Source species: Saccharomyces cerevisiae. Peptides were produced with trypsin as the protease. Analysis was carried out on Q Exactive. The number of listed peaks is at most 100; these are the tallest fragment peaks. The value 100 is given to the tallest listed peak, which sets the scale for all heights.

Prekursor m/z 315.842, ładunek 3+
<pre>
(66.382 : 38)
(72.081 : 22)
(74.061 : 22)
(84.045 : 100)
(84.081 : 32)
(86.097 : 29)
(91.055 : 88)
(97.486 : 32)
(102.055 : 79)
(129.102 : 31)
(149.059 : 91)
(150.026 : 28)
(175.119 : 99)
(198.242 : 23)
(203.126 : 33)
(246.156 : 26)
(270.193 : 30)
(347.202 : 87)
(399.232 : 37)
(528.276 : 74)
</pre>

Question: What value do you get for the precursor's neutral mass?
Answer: 944.504 Da = 3 × (m/z − 1.00728).

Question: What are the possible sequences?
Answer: RLEEATAR
Posterior probability: 99%
Also possible: none

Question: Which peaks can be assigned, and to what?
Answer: 74.061 immonium T, 84.045 immonium E-H2O, 86.097 immonium L/I, 102.055 immonium E, 175.119 y1, 246.156 y2, 270.193 b2, 347.202 y3, 399.232 b3, 528.276 b4

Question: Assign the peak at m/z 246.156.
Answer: m/z 246.156 corresponds to y2, i.e. the last 2 residues (AR), charge 1+.